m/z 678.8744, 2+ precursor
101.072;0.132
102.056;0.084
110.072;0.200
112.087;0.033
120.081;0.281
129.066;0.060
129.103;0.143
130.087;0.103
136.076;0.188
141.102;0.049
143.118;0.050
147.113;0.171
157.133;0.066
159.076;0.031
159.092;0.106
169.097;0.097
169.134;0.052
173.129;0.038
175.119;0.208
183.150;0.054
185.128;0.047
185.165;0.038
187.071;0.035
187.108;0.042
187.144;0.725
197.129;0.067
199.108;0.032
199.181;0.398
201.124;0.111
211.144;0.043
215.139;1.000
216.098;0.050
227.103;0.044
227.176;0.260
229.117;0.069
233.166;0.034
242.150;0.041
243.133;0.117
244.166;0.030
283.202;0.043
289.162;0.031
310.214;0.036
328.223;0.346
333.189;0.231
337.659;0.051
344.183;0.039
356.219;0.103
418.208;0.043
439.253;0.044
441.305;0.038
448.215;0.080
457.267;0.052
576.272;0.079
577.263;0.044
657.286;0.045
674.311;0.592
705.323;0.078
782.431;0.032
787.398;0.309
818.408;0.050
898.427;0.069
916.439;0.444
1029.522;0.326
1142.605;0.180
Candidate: TLLIELPEDSAR, confident, 99%
Elemental formula: C59H101N15O21 | Bonds covered: 9 of 11 | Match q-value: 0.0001 | Protein: Large ribosomal subunit protein mL45 (mrpl-45, Q95Y71) | Position in protein: 66-77 | Organism: Caenorhabditis elegans | Order not fixed by the main ion series: T1-L2, S10-A11
Fragment assignments: imm E = 102.056; imm R-NH3 = 112.087; internal SA = 159.076; y(1) = 175.119; internal LP-CO = 183.150; a(2) = 187.144; b(2)-H2O = 197.129; internal PE-CO = 199.108; internal LL-CO = 199.181; internal LP = 211.144; b(2) = 215.139; internal PE = 227.103; internal LL = 227.176; internal IE = 243.133; b(3)-H2O = 310.214; b(3) = 328.223; y(3) = 333.189; y(6)^2 = 337.659; internal LIE = 356.219; b(4) = 441.305; y(4) = 448.215; y(5) = 577.263; y(6)-NH3 = 657.286; y(6) = 674.311; y(7) = 787.398; y(8)-H2O = 898.427; y(8) = 916.439; y(9) = 1029.522; y(10) = 1142.605

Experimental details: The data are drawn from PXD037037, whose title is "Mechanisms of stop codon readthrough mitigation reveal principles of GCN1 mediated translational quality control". Organisms in this study: Caenorhabditis elegans and Homo sapiens. Peptides were produced with trypsin as the protease. MS2 spectra: HCD, acquired on Q Exactive HF.